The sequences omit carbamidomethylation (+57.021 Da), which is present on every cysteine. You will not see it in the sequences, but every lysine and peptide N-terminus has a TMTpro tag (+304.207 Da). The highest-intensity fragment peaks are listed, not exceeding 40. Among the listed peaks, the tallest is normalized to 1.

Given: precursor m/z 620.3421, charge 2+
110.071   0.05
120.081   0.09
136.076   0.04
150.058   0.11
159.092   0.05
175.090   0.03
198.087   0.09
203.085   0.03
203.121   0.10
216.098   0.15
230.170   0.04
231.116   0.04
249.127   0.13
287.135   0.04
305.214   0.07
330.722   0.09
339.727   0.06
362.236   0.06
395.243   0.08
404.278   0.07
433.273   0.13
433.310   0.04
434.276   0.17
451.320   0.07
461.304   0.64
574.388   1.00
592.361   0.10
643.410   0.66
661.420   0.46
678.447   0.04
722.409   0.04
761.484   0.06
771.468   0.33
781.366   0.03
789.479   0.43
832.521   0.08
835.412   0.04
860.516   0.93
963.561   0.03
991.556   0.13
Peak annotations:
- 150.058: y1
- 175.090: internal-AM-CO
- 198.087: internal-SQ-H2O
- 203.085: internal-AM
- 216.098: internal-SQ
- 231.116: y2-H2O
- 249.127: y2
- 287.135: internal-SQA
- 305.214: whole tag
- 362.236: b1
- 433.310: a2
- 461.304: b2
- 574.388: b3
- 643.410: b4-H2O
- 661.420: b4
- 761.484: a5
- 771.468: b5-H2O
- 789.479: b5
- 832.521: a6
- 860.516: b6
- 963.561: a7
- 991.556: b7
Peptide call: GVLSQAMVM - secure, 99%
Mods: only the fixed ones
Calculated mass: 1238.6688 Da
Precursor error: +0.7 ppm
Explained intensity: 81%
Precursor neutral mass: 1238.670 Da

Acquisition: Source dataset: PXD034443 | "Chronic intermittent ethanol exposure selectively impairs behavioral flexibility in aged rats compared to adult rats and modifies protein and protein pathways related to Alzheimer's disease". The sample under study is from Rattus norvegicus. The digestion used trypsin. The spectra were recorded on Q Exactive HF.